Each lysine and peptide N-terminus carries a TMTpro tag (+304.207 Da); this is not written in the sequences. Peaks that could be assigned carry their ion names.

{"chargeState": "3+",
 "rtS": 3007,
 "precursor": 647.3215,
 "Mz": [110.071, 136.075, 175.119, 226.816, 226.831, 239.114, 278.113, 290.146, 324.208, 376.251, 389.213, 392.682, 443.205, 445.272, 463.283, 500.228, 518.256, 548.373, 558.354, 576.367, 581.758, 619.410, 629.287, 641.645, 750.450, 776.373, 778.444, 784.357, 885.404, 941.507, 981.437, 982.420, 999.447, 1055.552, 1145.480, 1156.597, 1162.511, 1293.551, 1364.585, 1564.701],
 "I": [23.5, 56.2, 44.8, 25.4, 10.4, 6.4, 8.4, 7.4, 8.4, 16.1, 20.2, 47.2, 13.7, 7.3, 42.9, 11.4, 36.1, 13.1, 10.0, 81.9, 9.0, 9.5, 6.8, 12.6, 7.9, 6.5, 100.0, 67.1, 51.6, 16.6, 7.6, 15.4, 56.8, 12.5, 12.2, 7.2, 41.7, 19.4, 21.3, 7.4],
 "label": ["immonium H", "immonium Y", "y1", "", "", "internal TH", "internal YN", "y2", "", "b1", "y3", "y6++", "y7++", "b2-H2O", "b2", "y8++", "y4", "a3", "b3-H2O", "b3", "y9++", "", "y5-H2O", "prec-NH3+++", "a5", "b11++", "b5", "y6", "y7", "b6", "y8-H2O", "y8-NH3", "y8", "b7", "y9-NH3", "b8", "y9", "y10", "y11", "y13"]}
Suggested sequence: ASLAMYNTHEEVDR
Probability correct: 0.65
Alternative assignments: ASIAMYNTHEEVDR [0.35]
The I/L forms fit the peaks equally well.

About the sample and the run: Enzyme used for proteolysis: trypsin. Spectra from Orbitrap Fusion Lumos.